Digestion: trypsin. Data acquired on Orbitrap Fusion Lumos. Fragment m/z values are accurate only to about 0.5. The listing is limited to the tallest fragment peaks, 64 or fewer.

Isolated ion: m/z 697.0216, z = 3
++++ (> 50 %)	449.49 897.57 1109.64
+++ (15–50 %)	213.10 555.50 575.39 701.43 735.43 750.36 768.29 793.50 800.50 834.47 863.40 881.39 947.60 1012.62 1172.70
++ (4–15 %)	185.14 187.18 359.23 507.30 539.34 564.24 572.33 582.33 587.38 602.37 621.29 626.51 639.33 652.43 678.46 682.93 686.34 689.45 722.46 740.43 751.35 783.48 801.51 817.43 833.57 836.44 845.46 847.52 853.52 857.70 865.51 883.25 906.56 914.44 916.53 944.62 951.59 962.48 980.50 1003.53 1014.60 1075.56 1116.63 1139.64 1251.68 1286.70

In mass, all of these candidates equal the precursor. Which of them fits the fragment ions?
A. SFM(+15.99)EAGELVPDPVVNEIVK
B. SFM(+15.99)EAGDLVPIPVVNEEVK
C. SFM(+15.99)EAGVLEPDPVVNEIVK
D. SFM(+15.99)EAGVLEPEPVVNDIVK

Candidate A, SFM(+15.99)EAGELVPDPVVNEIVK.

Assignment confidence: 0.99
Matched peaks: [(359.23, "y(3)"), (602.37, "y(5)"), (701.43, "y(6)"), (800.50, "y(7)"), (897.57, "y(8)"), (449.49, "y(8)++"), (1012.62, "y(9)"), (1109.64, "y(10)"), (555.50, "y(10)++"), (582.33, "b(5)"), (639.33, "b(6)"), (768.29, "b(7)"), (881.39, "b(8)"), (980.50, "b(9)"), (539.34, "b(10)++"), (783.48, "y(7)-NH3"), (652.43, "y(12)-H2O++"), (845.46, "y(16)-H2O++"), (564.24, "b(5)-H2O"), (621.29, "b(6)-H2O"), (750.36, "b(7)-H2O"), (863.40, "b(8)-H2O"), (962.48, "b(9)-H2O"), (735.43, "b(14)-H2O++"), (853.52, "a(8)"), (751.35, "b(7)-H2O M+1")]